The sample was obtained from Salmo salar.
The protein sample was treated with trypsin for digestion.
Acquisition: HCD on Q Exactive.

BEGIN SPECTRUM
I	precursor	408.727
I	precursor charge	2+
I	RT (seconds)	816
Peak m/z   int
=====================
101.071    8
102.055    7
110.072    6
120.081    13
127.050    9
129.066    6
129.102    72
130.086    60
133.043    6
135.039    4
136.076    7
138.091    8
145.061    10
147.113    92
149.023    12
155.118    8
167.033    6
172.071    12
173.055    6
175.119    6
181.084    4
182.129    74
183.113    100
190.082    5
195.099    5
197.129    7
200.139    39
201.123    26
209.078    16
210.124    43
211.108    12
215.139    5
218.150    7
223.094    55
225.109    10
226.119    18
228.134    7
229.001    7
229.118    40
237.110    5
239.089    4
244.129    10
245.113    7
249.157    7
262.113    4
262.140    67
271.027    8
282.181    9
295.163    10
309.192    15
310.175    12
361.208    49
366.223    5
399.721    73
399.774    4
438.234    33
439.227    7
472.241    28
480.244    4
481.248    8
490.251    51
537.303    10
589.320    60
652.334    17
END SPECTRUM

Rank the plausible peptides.
QVVEVDK
Probability correct: 99%

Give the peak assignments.
147.113  y1
262.140  y2
361.208  y3
490.251  y4
589.320  y5
295.163  y5^2
228.134  b2
129.102  y1-H2O
130.086  y1-NH3
244.129  y2-H2O
245.113  y2-NH3
472.241  y4-H2O
210.124  b2-H2O
211.108  b2-NH3
309.192  b3-H2O
310.175  b3-NH3
438.234  b4-H2O
537.303  b5-H2O
652.334  b6-H2O
101.071  a1
200.139  a2
399.721  parent-H2O^2
201.123  internal VE-CO
229.118  internal VE
102.055  imm(E)

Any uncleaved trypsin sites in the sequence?
Missed cleavages: none.

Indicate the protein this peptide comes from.
Venom factor isoform X1 (LOC106592053, A0ABM3DZ83), residues 1060 to 1066; it is shared, with other genes numbering 2.

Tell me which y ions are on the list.
y1, y2, y3, y4 and y5.